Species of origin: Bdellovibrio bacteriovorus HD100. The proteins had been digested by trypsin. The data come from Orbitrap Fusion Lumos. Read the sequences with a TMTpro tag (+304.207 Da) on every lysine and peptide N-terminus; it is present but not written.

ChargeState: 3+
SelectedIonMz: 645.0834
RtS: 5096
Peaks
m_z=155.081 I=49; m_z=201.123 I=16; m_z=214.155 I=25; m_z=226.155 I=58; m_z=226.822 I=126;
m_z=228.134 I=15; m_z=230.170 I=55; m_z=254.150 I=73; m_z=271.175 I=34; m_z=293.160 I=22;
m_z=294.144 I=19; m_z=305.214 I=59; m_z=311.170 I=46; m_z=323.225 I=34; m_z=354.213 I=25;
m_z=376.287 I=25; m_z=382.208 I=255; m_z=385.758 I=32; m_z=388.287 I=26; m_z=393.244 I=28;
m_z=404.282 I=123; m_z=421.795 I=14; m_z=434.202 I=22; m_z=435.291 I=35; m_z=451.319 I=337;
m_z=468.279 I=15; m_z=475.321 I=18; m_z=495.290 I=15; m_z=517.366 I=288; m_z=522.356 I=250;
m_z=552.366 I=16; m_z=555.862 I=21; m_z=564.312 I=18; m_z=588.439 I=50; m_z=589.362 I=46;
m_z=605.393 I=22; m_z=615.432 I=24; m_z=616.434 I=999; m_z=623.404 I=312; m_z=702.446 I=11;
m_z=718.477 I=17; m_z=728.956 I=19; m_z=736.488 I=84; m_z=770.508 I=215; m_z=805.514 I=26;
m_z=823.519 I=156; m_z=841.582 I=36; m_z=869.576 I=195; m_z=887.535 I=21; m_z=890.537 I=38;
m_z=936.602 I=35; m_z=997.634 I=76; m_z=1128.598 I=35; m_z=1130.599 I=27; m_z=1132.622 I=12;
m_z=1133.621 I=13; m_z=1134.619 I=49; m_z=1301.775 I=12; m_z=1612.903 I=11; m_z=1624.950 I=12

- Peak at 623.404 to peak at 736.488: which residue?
  The spacing comes out at 113.084. That corresponds to leucine or isoleucine (L/I), residue mass 113.084.

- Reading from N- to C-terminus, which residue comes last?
  Lysine [K].

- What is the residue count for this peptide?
  Its length is 13 residues.

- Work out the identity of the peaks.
  451.319: y1 +K, 522.356: y2 +A, 623.404: y3 +T, 736.488: y4 +L, 823.519: y5 +S, 936.602: y6 +I, 404.282: b1 +V, 517.366: b2 +L, 616.434: b3 +V, 770.508: b5 +PG, 869.576: b6 +V, 997.634: b7 +Q, 605.393: y3-H2O, 718.477: y4-H2O, 805.514: y5-H2O, 376.287: a1, 588.439: a3, 841.582: a6, 155.081: internal PG, 201.123: internal IS, 228.134: internal VQ, 254.150: internal VPG, 382.208: internal PGVQ, 495.290: internal PGVQI, 305.214: whole tag

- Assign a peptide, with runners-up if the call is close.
  * VLVPGVQISLTAK (99%)

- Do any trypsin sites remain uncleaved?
  Missed cleavages: none.

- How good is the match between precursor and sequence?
  Taking 645.0829 as the calculated m/z, the error equals +0.8 ppm.

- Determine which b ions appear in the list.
  b1, b2, b3, b5, b6 and b7.